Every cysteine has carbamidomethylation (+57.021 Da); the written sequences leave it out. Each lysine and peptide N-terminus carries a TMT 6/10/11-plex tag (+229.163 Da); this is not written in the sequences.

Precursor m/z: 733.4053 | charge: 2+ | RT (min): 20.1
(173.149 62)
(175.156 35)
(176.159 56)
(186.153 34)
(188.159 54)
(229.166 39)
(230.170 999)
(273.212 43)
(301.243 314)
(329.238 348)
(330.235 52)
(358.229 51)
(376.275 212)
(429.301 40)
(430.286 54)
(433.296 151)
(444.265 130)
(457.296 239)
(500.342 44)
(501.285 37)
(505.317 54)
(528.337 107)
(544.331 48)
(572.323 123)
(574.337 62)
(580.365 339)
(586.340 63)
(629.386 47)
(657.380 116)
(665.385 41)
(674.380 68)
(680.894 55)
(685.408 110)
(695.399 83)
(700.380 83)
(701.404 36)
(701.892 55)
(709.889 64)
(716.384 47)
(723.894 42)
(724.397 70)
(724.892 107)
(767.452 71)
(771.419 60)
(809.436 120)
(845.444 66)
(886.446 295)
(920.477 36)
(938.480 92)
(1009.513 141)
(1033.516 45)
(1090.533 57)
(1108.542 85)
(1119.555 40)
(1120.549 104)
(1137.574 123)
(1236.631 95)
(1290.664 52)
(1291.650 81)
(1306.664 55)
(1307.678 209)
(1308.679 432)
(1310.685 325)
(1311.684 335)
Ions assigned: 230.170 [intact tag], 329.238 [b1], 580.365 [y3], 301.243 [a1], 886.446 [b6], 457.296 [b2], 376.275 [y1], 433.296 [y2], 1009.513 [y7], 1137.574 [y8], 809.436 [y5], 657.380 [b4], 724.892 [prec-NH3^2], 528.337 [b3], 1120.549 [y8-NH3], 938.480 [y6], 724.397 [prec-H2O^2], 771.419 [b5], 1090.533 [b8], 629.386 [a4], 1033.516 [b7], 500.342 [a3], 429.301 [a2], 1119.555 [y8-H2O]
Peptide: VQAENDFGK
Probability correct: 0.99
Molecular formula: C59[13C]8H106N14[15N]2O20 | Precursor mass error: -1.2 ppm | Matched intensity: 54% | Bond coverage: 8 of 8 | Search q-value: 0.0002 | Source protein: Neurofascin (NFASC, O94856) | Residues: 801-809 | Protein's organism: Homo sapiens

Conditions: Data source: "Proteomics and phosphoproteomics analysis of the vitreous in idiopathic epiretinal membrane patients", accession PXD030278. This sample is of Homo sapiens origin. The study characterizes the vitreous proteome and phosphoproteome of patients with idiopathic epiretinal membrane, compared with patients with idiopathic macular hole as controls, to find fibrosis-related biomarkers and therapeutic targets. Samples were TMT-labelled and pooled, with parallel reaction monitoring used for verification. The sample: material: vitreous humor. Digested with trypsin. Fragment spectra were generated by HCD and measured on Orbitrap Exploris 480.